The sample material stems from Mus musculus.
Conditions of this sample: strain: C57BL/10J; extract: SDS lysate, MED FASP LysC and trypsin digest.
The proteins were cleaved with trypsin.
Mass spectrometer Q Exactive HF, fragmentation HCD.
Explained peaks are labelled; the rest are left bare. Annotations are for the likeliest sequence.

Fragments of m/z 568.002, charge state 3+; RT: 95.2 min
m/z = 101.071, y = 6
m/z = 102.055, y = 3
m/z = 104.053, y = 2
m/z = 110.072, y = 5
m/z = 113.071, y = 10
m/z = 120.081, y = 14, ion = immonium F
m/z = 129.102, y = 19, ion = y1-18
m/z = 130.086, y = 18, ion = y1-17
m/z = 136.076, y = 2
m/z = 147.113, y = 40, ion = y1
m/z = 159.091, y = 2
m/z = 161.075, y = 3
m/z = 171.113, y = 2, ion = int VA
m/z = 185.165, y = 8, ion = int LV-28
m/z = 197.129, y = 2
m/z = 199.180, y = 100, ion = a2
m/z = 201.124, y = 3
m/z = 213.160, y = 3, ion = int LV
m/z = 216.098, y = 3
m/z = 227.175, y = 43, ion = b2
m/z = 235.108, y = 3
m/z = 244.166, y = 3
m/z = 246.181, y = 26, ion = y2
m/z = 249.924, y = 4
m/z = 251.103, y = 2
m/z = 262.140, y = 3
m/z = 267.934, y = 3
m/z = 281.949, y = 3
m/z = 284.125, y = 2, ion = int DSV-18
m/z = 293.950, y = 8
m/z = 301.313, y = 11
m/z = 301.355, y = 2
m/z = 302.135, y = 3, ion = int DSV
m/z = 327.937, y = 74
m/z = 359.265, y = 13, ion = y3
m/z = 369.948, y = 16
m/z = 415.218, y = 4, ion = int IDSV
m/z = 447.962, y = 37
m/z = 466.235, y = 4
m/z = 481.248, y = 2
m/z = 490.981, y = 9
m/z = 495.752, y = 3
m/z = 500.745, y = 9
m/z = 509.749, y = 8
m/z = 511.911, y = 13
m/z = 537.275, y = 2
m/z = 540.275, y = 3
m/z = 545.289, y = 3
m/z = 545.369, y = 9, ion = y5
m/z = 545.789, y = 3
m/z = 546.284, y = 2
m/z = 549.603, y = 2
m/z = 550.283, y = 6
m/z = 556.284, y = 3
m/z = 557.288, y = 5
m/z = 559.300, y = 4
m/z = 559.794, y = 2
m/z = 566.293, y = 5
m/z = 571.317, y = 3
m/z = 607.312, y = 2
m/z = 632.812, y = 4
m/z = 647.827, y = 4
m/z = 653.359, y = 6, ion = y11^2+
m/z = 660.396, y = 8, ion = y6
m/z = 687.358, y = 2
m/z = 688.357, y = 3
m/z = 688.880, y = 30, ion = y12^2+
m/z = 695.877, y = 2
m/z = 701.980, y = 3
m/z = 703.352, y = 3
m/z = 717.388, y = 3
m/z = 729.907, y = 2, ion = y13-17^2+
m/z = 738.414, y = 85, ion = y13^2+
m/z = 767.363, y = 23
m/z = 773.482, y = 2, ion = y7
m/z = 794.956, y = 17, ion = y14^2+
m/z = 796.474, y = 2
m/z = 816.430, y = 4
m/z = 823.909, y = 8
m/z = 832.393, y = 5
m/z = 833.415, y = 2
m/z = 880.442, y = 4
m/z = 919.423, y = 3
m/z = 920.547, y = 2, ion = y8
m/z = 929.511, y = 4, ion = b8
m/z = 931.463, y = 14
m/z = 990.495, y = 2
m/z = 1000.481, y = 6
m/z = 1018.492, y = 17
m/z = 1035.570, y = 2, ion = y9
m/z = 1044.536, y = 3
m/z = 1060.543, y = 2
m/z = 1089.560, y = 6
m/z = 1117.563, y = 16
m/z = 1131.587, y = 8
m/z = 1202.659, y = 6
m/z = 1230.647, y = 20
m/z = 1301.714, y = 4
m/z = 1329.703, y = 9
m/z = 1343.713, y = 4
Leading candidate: LLVANRDFIDSVLVK
Match probability: 0.99
Modified residues: none | Molecular formula: C78H132N20O22 | Matched intensity: 48% | Backbone bonds with an ion: 12 of 14 | Precursor neutral mass: 1700.984 Da | Termini: one end was not made by the enzyme | Residues whose order the peaks leave open: N5-R6, S11-V12